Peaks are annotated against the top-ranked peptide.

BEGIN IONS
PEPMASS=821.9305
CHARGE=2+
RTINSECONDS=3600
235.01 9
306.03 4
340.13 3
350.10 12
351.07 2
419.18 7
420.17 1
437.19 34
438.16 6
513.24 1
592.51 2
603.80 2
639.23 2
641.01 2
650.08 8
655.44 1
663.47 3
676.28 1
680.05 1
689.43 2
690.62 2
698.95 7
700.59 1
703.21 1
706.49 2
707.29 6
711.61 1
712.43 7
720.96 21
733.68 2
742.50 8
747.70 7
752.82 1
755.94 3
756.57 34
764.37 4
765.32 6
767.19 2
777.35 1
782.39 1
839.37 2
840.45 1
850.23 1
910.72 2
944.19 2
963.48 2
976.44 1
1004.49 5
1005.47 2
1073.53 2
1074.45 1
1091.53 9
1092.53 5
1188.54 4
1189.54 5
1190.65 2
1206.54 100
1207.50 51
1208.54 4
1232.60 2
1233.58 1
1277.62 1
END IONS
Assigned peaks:
y4 437.19
y13++ 764.37
b8 1004.49
b9 +S 1091.53
b10 +D 1206.54
b12++ +PH 720.96
b13++ +A 756.57
y4-H2O 419.18
b10-H2O 1188.54
b10-NH3 1189.54
y4-H2O isotope 420.17
y4 isotope 438.16
b8 isotope 1005.47
b9 isotope 1092.53
b10-NH3 isotope 1190.65
b10 isotope 1207.50
Best hit: DKIRYQSLSDPHAL - 99%
Molecular formula: C72H115N21O23
Monoisotopic mass: 1641.8475 Da
Intensity explained: 69%
Backbone bonds with an ion: 6 of 13
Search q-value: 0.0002
Measured neutral mass: 1641.846 Da

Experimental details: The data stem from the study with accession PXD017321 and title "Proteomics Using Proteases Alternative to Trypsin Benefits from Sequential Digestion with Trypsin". Sample organism: Schizosaccharomyces pombe OY26. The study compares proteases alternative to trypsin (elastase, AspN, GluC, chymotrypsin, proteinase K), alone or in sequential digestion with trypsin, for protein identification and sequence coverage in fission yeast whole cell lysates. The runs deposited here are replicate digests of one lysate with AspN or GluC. Sample details: strain: oy26; material: whole cell lysate; extract: in-gel digest with AspN. For digestion, Asp-N was used. The fragmentation method was CID, and the measurements were made on LTQ Orbitrap Elite. Fragment m/z values are accurate only to about 0.5.